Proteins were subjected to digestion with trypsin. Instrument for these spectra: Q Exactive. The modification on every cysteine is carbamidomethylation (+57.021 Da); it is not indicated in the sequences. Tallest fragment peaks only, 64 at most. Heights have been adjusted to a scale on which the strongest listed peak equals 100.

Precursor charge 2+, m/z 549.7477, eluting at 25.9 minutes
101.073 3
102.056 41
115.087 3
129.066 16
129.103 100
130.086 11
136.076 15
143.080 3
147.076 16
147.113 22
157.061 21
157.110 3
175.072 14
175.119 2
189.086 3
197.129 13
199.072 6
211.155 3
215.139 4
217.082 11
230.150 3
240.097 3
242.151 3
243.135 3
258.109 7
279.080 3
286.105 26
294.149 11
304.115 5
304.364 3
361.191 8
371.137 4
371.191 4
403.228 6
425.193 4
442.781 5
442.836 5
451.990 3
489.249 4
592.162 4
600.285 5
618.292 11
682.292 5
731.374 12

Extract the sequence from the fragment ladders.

Neutral mass 1097.481 Da (precursor m/z 549.7477, 2+).

y ladder from the C-terminus, baseline water + proton = 19.018:
y1 147.113: +128.095 = K
y2 294.149: +147.036 = M(+15.99)
y3 425.193: +131.044 = M
y5 682.292: +257.099 = maybe A + W, or C(+57.02) + P, or E + Q; order not shown
From the final y ion to the full peptide (MH+): 416.20 = residues left unassigned

Series: b; read from: N-terminus; start: a proton (1.007):
b2 175.072: +174.065 = tentatively S + S
b3 304.115: +129.043 = E

From b 304.115, y 682.292 and the neutral mass: 113.09 = L/I

From these steps alone: [174.065]EL[257.099]MM(+15.99)K. Leu and Ile weigh the same, so both are written L.

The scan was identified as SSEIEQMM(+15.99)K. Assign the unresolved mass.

174.065 = SS (calculated 174.064)
257.099 = EQ (calculated 257.101)
The peptide's calculated mass is 1097.473 Da.

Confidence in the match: fairly high
Assigned peaks:
m/z 101.073: Q immonium
m/z 102.056: E immonium
m/z 129.103: y1-H2O
m/z 130.086: y1-NH3
m/z 147.076: a2
m/z 147.113: y1
m/z 157.061: b2-H2O
m/z 175.072: b2
m/z 230.150: y2-CH4SO
m/z 286.105: b3-H2O
m/z 294.149: y2
m/z 304.115: b3
m/z 361.191: y3-CH4SO
m/z 371.191: IEQ internal
m/z 425.193: y3
m/z 489.249: y4-CH4SO
m/z 618.292: y5-CH4SO
m/z 682.292: y5
m/z 731.374: y6-CH4SO